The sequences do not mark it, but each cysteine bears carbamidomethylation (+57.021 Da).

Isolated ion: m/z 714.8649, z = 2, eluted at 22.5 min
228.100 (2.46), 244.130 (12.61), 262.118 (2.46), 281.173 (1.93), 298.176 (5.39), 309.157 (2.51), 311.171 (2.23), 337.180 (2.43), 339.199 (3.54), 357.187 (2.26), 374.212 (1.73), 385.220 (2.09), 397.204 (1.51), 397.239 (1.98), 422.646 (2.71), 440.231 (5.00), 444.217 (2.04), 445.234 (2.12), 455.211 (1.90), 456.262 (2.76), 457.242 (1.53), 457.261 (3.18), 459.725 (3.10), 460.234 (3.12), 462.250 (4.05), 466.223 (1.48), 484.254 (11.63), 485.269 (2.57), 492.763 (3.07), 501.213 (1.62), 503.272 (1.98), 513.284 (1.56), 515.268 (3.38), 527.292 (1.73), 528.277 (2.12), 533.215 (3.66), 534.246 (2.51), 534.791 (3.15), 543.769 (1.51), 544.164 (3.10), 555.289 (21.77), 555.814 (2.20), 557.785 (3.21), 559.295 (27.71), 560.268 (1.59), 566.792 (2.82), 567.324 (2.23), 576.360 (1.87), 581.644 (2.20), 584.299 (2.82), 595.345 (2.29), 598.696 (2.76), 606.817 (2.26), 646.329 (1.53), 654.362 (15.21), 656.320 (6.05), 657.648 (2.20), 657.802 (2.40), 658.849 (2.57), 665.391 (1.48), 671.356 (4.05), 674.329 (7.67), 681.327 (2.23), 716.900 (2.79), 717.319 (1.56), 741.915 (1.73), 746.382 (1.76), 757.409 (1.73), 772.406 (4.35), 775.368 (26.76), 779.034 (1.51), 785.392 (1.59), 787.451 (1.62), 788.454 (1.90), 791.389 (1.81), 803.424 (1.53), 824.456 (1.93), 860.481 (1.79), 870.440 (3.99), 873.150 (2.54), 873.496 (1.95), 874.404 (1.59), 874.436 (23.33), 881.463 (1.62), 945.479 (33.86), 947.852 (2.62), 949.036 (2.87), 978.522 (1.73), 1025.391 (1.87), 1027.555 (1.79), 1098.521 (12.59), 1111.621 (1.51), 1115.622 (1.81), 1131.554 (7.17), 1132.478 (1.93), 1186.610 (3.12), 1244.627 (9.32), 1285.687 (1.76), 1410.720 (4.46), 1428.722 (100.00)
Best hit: SPLWAVTDPWTR (high, 99%)
Mods: none | Calculated mass: 1427.7197 Da | Error: -3.1 ppm | Matched intensity: 60% | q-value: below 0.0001 | Protein's organism: Akkermansia muciniphila | Measured neutral mass: 1427.715 Da
Assigned peaks: b3 (298.176) | a4 (456.262) | y3 (462.250) | b4 (484.254) | b5 (555.289) | y4 (559.295) | b6 (654.362) | y5-H2O (656.320) | y11²⁺ (671.356) | y5 (674.329) | y6 (775.368) | b8 (870.440) | y7 (874.436) | y8 (945.479) | y9 (1131.554) | y10 (1244.627) | prec (1428.722)

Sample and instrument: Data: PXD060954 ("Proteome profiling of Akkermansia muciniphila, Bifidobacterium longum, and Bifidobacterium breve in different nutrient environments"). Sample: Akkermansia muciniphila ATCC BAA-835. Conditions of this sample: strain: ATCC BAA-835; treatment: monoculture; medium: BHI base medium; material: cell pellet; time: 24 h. Digestion protease: trypsin. Acquired on timsTOF Pro.